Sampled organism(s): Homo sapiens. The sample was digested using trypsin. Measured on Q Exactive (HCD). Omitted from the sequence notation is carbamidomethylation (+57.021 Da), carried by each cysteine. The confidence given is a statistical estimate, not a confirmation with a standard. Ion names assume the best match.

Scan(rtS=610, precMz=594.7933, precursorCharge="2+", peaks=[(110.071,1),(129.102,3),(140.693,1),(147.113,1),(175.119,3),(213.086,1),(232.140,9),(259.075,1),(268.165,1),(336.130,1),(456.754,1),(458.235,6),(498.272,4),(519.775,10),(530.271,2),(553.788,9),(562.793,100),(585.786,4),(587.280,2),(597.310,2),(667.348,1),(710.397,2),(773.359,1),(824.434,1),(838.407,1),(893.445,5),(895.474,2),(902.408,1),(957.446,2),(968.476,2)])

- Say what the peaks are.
  y1 = 175.119, y2 = 232.140, y4 = 458.235, y8²⁺ = 456.754, y9²⁺ = 530.271, b8 = 957.446, y5-NH3 = 597.310, y6-NH3 = 710.397, y7-NH3 = 824.434, y8-NH3 = 895.474, y9-CH4SO²⁺ = 498.272, b2-CH4SO = 213.086, b2-H2O = 259.075, b6-CH4SO = 667.348, b8-CH4SO = 893.445, p-CH4SO²⁺ = 562.793, p-H2O²⁺ = 585.786

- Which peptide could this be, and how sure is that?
  - EM(+15.99)ANLRPEGR (confidence 0.99)